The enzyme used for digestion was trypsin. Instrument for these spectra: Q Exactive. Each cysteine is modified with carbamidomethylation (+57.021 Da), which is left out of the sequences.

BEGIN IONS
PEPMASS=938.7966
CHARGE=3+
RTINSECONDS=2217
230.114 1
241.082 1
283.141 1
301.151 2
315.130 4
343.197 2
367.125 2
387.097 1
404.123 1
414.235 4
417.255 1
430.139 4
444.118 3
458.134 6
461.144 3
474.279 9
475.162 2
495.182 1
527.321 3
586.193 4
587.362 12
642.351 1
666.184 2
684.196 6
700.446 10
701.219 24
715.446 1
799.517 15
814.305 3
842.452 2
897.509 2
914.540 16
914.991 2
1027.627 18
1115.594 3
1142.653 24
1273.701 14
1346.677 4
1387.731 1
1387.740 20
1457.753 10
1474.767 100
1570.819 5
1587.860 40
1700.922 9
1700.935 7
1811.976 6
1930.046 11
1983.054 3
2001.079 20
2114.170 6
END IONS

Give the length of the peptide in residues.
26 residues long.

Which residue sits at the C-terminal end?
Residue: lysine (K).

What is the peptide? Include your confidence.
{"(-17.03)-QEGCQDIATQLISNMDIDVILGGGRK": "firm, 99%"}

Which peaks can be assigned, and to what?
417.255 (y4) | 474.279 (y5) | 587.362 (y6) | 700.446 (y7) | 799.517 (y8) | 914.540 (y9) | 1027.627 (y10) | 1142.653 (y11) | 1273.701 (y12) | 1387.740 (y13) | 1474.767 (y14) | 1587.860 (y15) | 1700.935 (y16) | 1930.046 (y18) | 2001.079 (y19) | 2114.170 (y20) | 241.082 (b2) | 458.134 (b4) | 586.193 (b5) | 701.219 (b6) | 814.305 (b7) | 897.509 (y9-NH3) | 1457.753 (y14-NH3) | 1570.819 (y15-NH3) | 842.452 (y16-NH3²⁺) | 1811.976 (y17-NH3) | 1983.054 (y19-H2O) | 684.196 (b6-NH3) | 430.139 (a4) | 230.114 (internal-TQ) | 283.141 (internal-ATQ-H2O) | 301.151 (internal-ATQ) | 343.197 (internal-TQL) | 404.123 (internal-CQD) | 414.235 (internal-IATQ) | 461.144 (internal-GCQD) | 475.162 (internal-EGCQ)

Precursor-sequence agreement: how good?
Calculation gives m/z 938.7969, hence an error of -0.3 ppm.

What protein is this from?
Alkaline phosphatase, placental type (ALPP, P05187), residues 202 to 227 (not unique: other genes encoding it, 2).

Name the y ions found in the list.
y4, y5, y6, y7, y8, y9, y10, y11, y12, y13, y14, y15, y16, y18, y19 and y20.

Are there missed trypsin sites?
Yes: after R25 (1 in all).